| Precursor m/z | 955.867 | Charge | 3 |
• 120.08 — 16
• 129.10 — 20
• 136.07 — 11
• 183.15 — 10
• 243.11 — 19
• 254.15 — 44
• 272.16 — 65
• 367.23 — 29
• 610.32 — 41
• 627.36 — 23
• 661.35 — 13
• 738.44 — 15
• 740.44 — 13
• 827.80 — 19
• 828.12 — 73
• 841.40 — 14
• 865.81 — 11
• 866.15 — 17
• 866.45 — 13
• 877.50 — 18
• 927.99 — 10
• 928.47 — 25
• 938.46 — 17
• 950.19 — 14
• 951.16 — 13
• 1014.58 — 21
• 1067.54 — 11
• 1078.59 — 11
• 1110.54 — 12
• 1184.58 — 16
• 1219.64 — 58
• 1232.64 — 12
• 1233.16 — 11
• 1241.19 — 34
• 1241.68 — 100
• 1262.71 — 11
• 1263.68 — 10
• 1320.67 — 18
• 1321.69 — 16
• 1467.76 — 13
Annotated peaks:
272.16	b3
1219.64	y10
254.15	b3-H2O
610.32	y10 2+
1241.19	y22 2+
367.23	b4-H2O
627.36	y5
877.50	y7
1320.67	y11
120.08	imm(F)
950.19	precursor-NH3 3+
740.44	y6
1467.76	y12
1232.64	y22-NH3 2+
136.07	imm(Y)
Interpretation: GLTLPGATKGLIYLFTPNMHILQNPR
Confidence in the match: 0.90
Modified residues: none
Elemental formula: C132H213N35O34S
Observed mass: 2864.579 Da
Order not fixed by the main ion series: G1-T3, P5-L14, P17-M19, L22-R26

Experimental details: Conditions of this sample: run type: standard. Precursor fragmentation: HCD. The peptides are synthetic standards.